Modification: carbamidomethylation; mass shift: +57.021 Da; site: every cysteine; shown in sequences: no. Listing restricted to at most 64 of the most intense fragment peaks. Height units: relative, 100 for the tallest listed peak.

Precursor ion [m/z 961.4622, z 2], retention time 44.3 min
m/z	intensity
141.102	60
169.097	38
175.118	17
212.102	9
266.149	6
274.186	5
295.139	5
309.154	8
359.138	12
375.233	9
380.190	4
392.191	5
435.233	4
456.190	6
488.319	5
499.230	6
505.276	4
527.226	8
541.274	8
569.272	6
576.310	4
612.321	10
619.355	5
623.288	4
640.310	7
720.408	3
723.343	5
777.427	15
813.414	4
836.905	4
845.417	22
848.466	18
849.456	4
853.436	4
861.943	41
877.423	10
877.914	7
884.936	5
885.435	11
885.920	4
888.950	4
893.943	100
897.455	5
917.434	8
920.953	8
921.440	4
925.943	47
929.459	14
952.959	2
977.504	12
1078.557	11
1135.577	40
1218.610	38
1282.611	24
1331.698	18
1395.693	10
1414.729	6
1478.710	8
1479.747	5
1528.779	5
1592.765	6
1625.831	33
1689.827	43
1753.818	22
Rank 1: APPNM(ox)IM(ox)GTEAGTMLTVR (prob. 99%)
Modified residues: oxidation on M5 and oxidation on M7 | Theoretical neutral mass: 1920.9107 Da | Mass error: -0.5 ppm | Intensity explained: 77% | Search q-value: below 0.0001 | Measured neutral mass: 1920.910 Da
Peak identities:
141.102: a2
169.097: b2
175.118: y1
212.102: int PN
266.149: b3
274.186: y2
309.154: int PPN
359.138: int PNM(ox)
375.233: y3
380.190: b4
456.190: int PPNM(ox)
488.319: y4
499.230: a5
527.226: b5
569.272: int PPNM(ox)I
576.310: b6-CH4SO
619.355: y5
623.288: b6-NH3
640.310: b6
720.408: y6
723.343: b7-CH4SO
777.427: y7
845.417: y16-CH4SO 2+
848.466: y8
877.423: y16 2+
893.943: y17-CH4SO 2+
917.434: y17-NH3 2+
925.943: y17 2+
929.459: precursor-CH4SO 2+
952.959: precursor-NH3 2+
977.504: y9
1078.557: y10
1135.577: y11
1218.610: y12-CH4SO
1282.611: y12
1331.698: y13-CH4SO
1395.693: y13
1592.765: y15-CH4SO
1689.827: y16-CH4SO
1753.818: y16

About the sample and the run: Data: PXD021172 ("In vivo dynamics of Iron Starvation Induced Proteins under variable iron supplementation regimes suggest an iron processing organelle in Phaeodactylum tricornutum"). Sample: Phaeodactylum tricornutum. Enzyme used for proteolysis: trypsin. Run on Q Exactive Plus.